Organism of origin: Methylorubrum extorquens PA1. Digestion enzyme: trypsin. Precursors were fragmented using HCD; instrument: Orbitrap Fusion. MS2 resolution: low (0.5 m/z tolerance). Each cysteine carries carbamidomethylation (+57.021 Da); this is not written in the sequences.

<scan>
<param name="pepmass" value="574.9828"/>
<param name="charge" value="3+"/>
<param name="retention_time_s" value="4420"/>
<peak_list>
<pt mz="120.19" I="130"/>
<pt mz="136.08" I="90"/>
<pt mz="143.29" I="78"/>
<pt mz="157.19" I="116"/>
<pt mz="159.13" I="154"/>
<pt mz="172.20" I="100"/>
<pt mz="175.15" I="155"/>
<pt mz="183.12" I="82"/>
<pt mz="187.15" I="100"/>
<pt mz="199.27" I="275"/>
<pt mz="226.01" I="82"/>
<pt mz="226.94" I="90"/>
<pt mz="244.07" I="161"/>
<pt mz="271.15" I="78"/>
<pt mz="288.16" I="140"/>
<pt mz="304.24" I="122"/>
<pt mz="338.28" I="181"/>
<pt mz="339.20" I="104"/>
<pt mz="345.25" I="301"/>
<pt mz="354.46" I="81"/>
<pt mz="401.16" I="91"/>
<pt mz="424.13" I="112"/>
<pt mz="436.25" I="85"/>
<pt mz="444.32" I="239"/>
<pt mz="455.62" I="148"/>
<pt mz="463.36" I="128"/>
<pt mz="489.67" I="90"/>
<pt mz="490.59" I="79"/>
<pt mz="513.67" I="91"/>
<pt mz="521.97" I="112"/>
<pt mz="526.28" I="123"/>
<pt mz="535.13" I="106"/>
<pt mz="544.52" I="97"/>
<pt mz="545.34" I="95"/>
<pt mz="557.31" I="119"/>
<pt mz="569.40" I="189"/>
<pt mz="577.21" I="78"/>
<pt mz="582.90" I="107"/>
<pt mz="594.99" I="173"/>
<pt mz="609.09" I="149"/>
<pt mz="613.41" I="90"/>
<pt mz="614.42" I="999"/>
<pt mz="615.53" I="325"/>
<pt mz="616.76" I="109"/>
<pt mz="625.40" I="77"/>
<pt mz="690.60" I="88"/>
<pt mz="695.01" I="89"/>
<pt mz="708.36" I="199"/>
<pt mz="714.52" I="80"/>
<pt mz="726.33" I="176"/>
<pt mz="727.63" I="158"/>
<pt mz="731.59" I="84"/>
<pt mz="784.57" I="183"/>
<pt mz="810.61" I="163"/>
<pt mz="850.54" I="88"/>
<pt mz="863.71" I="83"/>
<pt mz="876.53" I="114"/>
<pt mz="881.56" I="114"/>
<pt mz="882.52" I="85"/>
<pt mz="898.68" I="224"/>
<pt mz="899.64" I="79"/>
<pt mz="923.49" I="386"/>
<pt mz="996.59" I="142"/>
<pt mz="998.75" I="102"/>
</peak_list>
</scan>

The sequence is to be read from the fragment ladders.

The precursor ion at m/z 574.9828 carries charge 3+, so its neutral mass is 1721.927 Da.

y ions: C-terminus first, starting mass water plus a proton (19.018):
y1 175.15: +156.13 = R
y2 288.16: +113.01 = L/I
y3 345.25: +57.09 = G
y4 444.32: +99.07 = V
y5 557.31: +112.99 = L/I
y6 614.42: +57.11 = G
y7 727.63: +113.21 = L/I
y8 784.57: +56.94 = G
y9 898.68: +114.11 = N
From the last y ion up to MH+: 824.25 = a stretch of undetermined residues

b ions, from the N-terminus, starting at a proton (1.007):
b(n) 338.28: +337.27 = a stretch of undetermined residues
b(n) 526.28: +188.00 = possibly G + M, or S + T
b(n) 613.41: +87.13 = S
b(n) 726.33: +112.92 = L/I
b(n) 996.59: +270.26 = possibly N + R

Given the precursor mass, the b ion at 726.33 and the y ion at 898.68 break bonds that are 98.93 apart: V

So far the sequence reads (337.27 Da)(188.00 Da)SLVNGLGLVGLR, with masses in place of the unread parts. Mass does not tell L from I, so L stands for either.

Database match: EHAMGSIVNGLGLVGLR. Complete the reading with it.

EHA accounts for the 337.27 gap (calc. 337.139).
MG accounts for the 188.00 gap (calc. 188.062).
Its calculated mass is 1721.925 Da, and the precursor gives 1721.927.

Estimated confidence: 0.99
Ions assigned:
ion	m/z
y1-H2O+	157.19
y1+	175.15
y2-NH3+	271.15
y2+	288.16
b3+	338.28
y3+	345.25
y4+	444.32
b5+	526.28
y5+	557.31
b6+	613.41
y6+	614.42
y6+ isotope	615.53
b7-H2O+	708.36
b7+	726.33
y7+	727.63
y8+	784.57
y9-NH3+	881.56
y9+	898.68
y9+ isotope	899.64
b10+	996.59